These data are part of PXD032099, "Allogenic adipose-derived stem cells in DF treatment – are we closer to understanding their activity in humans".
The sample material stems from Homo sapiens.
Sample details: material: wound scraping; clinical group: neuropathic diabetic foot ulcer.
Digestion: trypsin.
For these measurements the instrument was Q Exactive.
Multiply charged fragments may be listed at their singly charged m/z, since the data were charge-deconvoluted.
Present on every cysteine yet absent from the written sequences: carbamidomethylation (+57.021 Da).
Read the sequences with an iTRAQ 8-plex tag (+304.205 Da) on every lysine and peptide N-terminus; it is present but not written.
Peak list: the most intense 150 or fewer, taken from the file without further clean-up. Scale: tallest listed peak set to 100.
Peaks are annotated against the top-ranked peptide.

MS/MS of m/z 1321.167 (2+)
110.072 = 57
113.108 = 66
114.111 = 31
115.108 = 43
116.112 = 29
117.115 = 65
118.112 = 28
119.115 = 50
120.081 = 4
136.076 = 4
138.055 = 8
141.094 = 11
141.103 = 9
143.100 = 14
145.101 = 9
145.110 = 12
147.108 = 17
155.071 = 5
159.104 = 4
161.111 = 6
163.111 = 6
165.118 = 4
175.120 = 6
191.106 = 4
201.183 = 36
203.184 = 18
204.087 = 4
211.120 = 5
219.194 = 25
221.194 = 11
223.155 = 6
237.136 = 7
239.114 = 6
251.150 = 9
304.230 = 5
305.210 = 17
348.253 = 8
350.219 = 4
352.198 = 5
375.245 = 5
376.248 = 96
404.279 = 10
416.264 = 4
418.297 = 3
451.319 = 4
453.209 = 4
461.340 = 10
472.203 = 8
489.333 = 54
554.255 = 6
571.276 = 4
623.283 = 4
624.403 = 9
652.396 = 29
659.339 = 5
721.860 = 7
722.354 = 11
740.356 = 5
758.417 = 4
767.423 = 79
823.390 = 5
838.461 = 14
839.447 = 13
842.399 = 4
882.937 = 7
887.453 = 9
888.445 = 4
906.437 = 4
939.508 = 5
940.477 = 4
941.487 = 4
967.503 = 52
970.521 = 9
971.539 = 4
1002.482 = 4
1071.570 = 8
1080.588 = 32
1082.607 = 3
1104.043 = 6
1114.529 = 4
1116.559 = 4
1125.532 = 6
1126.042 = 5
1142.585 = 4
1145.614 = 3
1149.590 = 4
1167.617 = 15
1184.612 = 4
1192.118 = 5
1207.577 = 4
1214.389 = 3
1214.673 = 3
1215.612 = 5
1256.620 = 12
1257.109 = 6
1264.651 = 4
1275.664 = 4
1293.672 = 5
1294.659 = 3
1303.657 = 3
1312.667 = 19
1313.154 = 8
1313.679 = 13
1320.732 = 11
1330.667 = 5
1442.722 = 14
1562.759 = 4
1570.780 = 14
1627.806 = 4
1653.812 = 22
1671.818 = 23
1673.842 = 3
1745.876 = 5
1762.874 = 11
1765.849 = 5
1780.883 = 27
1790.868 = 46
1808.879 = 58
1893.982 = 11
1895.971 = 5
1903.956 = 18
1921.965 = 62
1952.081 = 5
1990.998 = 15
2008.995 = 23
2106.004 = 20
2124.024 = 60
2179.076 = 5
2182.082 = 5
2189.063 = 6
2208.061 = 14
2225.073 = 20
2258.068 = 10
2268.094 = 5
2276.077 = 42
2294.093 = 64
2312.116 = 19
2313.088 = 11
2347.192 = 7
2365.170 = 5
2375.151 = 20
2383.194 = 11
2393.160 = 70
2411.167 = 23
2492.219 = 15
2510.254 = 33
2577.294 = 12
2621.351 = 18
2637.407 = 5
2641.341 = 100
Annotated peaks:
- 175.12: y1
- 1808.88: y14
- 1921.97: y15
- 2124.02: y17
- 418.30: b1
- 1790.87: y14-H2O
- 1903.96: y15-H2O
- 2106.00: y17-H2O
- 136.08: imm(Y)
- 113.11: reporter
- 114.11: reporter
- 115.11: reporter
- 116.11: reporter
- 117.12: reporter
- 118.11: reporter
- 119.12: reporter
Call: LVSDINRAWESLEEAEYRR via the M+1 peak, 40% / none of these, 60%